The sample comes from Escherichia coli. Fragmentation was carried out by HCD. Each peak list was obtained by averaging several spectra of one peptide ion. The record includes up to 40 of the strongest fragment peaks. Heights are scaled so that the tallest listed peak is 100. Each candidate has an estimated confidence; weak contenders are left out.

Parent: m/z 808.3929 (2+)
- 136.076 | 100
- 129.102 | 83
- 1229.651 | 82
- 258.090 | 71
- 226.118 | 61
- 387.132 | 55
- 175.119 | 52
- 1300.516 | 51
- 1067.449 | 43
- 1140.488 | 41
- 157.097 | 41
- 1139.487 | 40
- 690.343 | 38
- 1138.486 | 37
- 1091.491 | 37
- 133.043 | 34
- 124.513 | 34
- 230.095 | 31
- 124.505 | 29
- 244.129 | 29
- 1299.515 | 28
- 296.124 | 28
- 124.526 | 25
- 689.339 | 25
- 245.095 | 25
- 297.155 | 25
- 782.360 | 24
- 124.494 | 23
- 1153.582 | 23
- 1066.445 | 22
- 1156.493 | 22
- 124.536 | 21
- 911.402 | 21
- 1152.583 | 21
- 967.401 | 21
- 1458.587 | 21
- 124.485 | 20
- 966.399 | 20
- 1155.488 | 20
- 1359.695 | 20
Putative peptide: PC[Carbamidomethyl]EPYEVNPILER, probable, 90%
Modified residues: carbamidomethylation on C2 | Matched intensity: 30% | Bonds covered: 3 of 12 | Protein: Citrate synthase (gltA, P0ABH7) | Order not shown by the fragments: P1-C2, P4-E12
Assigned peaks: 133.04 imm(C(cam)), 136.08 imm(Y), 175.12 y1, 230.10 a2, 258.09 b2, 387.13 b3, 1229.65 y10